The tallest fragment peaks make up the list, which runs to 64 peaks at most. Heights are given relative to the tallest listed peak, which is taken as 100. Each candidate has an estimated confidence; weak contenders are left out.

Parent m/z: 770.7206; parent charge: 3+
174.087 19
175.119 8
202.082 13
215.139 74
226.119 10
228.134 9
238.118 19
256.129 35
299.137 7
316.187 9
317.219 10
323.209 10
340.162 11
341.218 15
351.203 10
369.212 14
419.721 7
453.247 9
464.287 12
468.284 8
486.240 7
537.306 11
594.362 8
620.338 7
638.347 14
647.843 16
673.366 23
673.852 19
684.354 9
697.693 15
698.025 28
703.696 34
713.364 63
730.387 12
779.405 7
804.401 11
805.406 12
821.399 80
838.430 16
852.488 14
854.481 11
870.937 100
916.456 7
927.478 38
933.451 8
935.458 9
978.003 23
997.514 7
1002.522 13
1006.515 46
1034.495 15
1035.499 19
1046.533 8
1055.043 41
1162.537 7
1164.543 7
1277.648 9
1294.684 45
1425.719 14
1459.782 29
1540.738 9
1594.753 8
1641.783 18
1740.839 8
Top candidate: NSPGTIVTDMPVYRGEEFGLK
Estimated confidence: 99%
Other candidates: none
Molecular formula: C102H160N26O33S
Precursor error: +1.6 ppm
Matched intensity: 63%
Backbone bonds with an ion: 12 of 20
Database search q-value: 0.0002
Source protein: phosphoenolpyruvate carboxykinase (ATP) (ANACAC_02536, B0MFK0)
Location: 50-70
Neutral mass: 2309.140 Da
Stretches of unproven order: N1-S2, P11-R14, G15-E17, G19-K21
Peak identities:
174.087 19 a2
175.119 8 none
202.082 13 b2
215.139 74 internal TI
226.119 10 none
228.134 9 none
238.118 19 internal PGT-H2O
256.129 35 internal PGT
299.137 7 b3
316.187 9 none
317.219 10 y3
323.209 10 none
340.162 11 none
341.218 15 none
351.203 10 none
369.212 14 internal PGTI
419.721 7 none
453.247 9 none
464.287 12 y4
468.284 8 internal PGTIV
486.240 7 none
537.306 11 none
594.362 8 none
620.338 7 none
638.347 14 none
647.843 16 y11^2
673.366 23 none
673.852 19 none
684.354 9 none
697.693 15 none
698.025 28 none
703.696 34 y19^3
713.364 63 y12^2
730.387 12 none
779.405 7 y7
804.401 11 none
805.406 12 none
821.399 80 y14^2
838.430 16 none
852.488 14 none
854.481 11 none
870.937 100 y15^2
916.456 7 none
927.478 38 y16^2
933.451 8 none
935.458 9 none
978.003 23 y17^2
997.514 7 y18-H2O^2
1002.522 13 none
1006.515 46 y18^2
1034.495 15 none
1035.499 19 none
1046.533 8 y19-NH3^2
1055.043 41 y19^2
1162.537 7 none
1164.543 7 none
1277.648 9 y11-NH3
1294.684 45 y11
1425.719 14 y12
1459.782 29 none
1540.738 9 y13
1594.753 8 none
1641.783 18 y14
1740.839 8 none

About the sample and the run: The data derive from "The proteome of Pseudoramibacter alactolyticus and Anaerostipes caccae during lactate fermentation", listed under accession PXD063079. Species listed for the study: Anaerostipes caccae and Pseudoramibacter alactolyticus. Conditions of this sample: material: cells; time: mid-exponential phase. The peptides result from digestion with trypsin. How were the spectra acquired? On Q Exactive, using HCD.